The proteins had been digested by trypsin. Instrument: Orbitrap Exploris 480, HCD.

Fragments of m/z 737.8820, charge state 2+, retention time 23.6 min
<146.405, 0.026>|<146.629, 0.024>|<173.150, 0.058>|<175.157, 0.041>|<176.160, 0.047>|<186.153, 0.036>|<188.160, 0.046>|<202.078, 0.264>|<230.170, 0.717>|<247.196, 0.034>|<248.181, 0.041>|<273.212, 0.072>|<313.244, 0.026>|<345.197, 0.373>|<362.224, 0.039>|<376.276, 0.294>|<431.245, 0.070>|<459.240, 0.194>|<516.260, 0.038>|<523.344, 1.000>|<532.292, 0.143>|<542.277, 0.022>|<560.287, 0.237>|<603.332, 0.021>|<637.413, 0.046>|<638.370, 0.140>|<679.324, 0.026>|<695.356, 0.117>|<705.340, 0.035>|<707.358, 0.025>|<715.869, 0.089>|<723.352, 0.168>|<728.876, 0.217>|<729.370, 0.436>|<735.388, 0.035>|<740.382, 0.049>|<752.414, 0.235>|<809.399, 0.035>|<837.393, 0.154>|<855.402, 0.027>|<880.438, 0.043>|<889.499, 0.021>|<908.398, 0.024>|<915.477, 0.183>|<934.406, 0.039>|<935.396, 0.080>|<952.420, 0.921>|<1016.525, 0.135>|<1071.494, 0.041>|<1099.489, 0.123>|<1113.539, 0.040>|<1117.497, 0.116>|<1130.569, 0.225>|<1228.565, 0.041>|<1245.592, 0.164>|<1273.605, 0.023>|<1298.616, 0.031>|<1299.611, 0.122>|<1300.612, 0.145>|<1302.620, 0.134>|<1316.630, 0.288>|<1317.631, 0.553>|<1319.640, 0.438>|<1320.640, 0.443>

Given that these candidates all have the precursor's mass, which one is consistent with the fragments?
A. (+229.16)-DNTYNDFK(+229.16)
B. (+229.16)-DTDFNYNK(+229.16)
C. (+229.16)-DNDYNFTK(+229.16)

Option A. Count the b and y ions that match: 14 for A, 4 for B and 6 for C.

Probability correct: 99%
Annotated peaks:
523.34	y2
952.42	b6
230.17	tag ion
729.37	p-17^2
345.20	b1
376.28	y1
560.29	b3
752.41	y4
1130.57	y7
728.88	p-18^2
459.24	b2
915.48	y5
723.35	b4
837.39	b5
532.29	a3
638.37	y3
1016.53	y6
1099.49	b7
695.36	a4
935.40	b6-17
431.25	a2
1071.49	a7
1113.54	y7-17
934.41	b6-18
809.40	a5
705.34	b4-18
735.39	y4-17
542.28	b3-18